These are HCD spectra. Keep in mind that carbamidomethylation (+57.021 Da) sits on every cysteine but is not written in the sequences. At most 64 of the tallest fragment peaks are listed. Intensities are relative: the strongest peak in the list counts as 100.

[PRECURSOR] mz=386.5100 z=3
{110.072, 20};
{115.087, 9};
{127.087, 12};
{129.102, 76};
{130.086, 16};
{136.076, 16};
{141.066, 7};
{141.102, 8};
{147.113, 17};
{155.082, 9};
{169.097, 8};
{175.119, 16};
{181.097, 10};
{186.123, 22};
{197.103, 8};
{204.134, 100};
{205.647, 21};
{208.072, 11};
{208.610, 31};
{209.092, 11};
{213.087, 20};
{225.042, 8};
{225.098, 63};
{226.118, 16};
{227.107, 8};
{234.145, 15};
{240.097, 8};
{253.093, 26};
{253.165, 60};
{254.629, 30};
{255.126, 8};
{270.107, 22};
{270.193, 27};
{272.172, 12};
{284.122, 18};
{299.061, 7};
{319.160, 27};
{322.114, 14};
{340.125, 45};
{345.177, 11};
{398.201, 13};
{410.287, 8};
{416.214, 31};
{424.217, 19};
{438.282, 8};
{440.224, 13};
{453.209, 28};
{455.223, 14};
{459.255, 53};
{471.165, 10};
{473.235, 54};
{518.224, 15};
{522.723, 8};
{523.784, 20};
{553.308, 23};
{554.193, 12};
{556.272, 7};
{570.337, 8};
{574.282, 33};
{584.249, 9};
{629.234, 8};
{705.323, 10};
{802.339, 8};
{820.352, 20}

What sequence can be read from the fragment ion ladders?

The precursor at m/z 386.5100 with charge 3+ has a neutral mass of 1156.508 Da.

y ions: C-terminus first, starting mass water plus a proton (19.018):
y1 147.113: +128.095 = K
y2 204.134: +57.021 = G
y3 319.160: +115.026 = D
y4 416.214: +97.054 = P
y5 473.235: +57.021 = G
y6 574.282: +101.047 = T
y7 705.323: +131.041 = M
y8 820.352: +115.029 = D
End of the y ladder to MH+: 337.16 = an unread stretch

Reading from the N-terminal end, the b series starts at a proton (1.007):
b? 453.209: +452.202 = an unread stretch
b? 584.249: +131.040 = M

Combined: [337.16 Da]DMTGPDGK. These steps give only the mass of each gap.

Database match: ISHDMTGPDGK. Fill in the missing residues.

The gap of 337.16 is ISH, calculated 337.175.
Whole peptide: calculated 1156.518 Da, measured 1156.508.

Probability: 90%
Assigned peaks:
mz,ion
110.072,immonium H
129.102,y1-H2O
130.086,y1-NH3
147.113,y1
186.123,y2-H2O
204.134,y2
208.610,y4(2+)
227.107,b4(2+)
270.107,int(GPD)
319.160,y3
322.114,int(SHD-H2O)
340.125,int(SHD)
398.201,y4-H2O
416.214,y4
453.209,b4
455.223,y5-H2O
471.165,int(SHDM)
473.235,y5
522.723,y10(2+)
556.272,y6-H2O
574.282,y6
584.249,b5
705.323,y7
802.339,y8-H2O
820.352,y8